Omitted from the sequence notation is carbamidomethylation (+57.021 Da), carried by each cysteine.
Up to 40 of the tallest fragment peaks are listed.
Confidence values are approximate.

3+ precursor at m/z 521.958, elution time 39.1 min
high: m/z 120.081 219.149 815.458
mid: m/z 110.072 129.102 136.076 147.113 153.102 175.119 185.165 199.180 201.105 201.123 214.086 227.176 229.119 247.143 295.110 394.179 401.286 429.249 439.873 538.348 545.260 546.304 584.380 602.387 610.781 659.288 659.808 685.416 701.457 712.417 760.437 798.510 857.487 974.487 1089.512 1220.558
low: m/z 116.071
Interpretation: FM[+15.9949]VLSLPTIYHVK
How sure: very high, 99%
Formula: C75H118N16O18S
Calculated mass: 1562.8531 Da
Bonds covered: 6 of 12
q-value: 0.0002
Residues whose order the peaks leave open: F1-M2, L4-L6, T8-I9, Y10-V12
What each peak is: Imm-F = 120.081, y1-H2O = 129.102, Imm-H = 110.072, Imm-Y = 136.076, y1 = 147.113, b2 = 295.110, y7 = 857.487, y6 = 760.437, y7²⁺ = 429.249, b3 = 394.179, y4 = 546.304

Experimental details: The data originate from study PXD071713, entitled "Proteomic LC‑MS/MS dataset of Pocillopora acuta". This sample is of Pocillopora acuta origin. The study asks which coral proteins change at the onset of metamorphosis, from swimming planula to the metamorphosis-committed settler (stage 4). Pools of larvae from distinct brooding Pocillopora acuta parent colonies were sampled at both stages to consider maternal carry-over effects. Sample conditions: material: whole larvae (pool of 10); time: planula larva. The digestion used trypsin. The spectra come from Q Exactive HF, and fragmentation was by HCD.